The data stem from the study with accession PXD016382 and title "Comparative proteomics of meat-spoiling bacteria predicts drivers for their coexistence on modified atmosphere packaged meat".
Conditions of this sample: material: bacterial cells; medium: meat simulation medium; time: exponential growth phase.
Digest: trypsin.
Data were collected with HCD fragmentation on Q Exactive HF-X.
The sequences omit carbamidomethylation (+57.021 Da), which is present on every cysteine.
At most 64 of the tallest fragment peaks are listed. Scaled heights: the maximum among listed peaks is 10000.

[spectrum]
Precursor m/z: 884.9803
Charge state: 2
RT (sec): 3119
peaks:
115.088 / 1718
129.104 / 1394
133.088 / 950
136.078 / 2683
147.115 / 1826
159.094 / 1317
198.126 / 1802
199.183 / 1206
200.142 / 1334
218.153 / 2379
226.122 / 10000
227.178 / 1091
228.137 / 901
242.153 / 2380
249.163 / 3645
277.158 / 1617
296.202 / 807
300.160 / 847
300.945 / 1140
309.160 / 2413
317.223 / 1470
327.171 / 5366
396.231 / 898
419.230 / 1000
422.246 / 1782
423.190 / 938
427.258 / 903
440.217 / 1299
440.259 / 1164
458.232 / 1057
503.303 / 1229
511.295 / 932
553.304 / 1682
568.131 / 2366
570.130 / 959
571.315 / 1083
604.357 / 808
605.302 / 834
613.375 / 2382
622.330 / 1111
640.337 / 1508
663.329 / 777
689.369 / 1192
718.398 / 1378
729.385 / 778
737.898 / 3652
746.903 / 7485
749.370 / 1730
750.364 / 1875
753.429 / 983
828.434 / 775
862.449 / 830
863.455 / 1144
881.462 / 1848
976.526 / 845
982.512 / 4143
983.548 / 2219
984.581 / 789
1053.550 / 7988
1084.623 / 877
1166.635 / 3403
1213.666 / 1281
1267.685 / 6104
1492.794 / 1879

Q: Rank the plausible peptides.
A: IYPQTIATYNTWVAK
Est. probability: 99%

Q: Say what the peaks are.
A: {"y1": 147.115, "y2": 218.153, "y3": 317.223, "y4": 503.303, "y5": 604.357, "y6": 718.398, "y7": 881.462, "y8": 982.512, "y9": 1053.550, "y10": 1166.635, "y11": 1267.685, "y13": 1492.794, "y13²⁺": 746.903, "y14²⁺": 828.434, "b2": 277.158, "y1-H2O": 129.104, "y2-H2O": 200.142, "y7-H2O": 863.455, "y12-H2O²⁺": 689.369, "y13-H2O²⁺": 737.898, "a2": 249.163, "int. PQ-CO": 198.126, "int. PQ": 226.122, "int. PQT-H2O": 309.160, "int. PQT": 327.171, "int. PQTI": 440.259, "int. PQTIA": 511.295, "immonium Y": 136.078, "immonium W": 159.094}

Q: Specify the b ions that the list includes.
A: b2.